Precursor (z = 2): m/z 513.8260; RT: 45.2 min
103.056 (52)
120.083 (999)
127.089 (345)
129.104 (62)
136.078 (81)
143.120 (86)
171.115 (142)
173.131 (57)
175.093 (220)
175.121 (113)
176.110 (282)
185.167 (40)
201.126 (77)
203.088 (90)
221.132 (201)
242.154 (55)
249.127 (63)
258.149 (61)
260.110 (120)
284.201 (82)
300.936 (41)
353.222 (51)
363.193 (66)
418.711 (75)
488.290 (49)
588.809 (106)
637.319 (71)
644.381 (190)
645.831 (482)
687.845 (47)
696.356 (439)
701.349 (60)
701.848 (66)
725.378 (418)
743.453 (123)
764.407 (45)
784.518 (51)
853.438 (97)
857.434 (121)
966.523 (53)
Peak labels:
y(5)	488.290
y(7)	644.381
y(8)	743.453
b(2)	171.115
b(3)	284.201
y(1)-H2O	129.104
a(2)	143.120
Top hit: VAIVGVGNLGK, very likely, 90%
Modified residues: none
Elemental formula: C46H83N13O13
Backbone bonds with an ion: 4 of 10
Protein: Redox-sensing transcriptional repressor Rex (rex, A0AAW8RCQ6)
Residues: 90-100
Neutral mass: 1025.637 Da
Order not fixed by the main ion series: V1-A2, G5-V6, G7-K11
Probably co-isolated: AMGLSLLQPSHASAR (3+), giving y(1) 175.121, b(2) 203.088, b(3) 260.110, y(7) 725.378, y(8) 853.438, y(9) 966.523

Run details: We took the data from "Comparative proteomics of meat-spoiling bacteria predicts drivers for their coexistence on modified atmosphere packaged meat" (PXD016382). Conditions of this sample: material: bacterial cells; medium: meat simulation medium; time: exponential growth phase. Protein cleavage by trypsin. Instrument used: Q Exactive HF-X. Fragmentation used: HCD.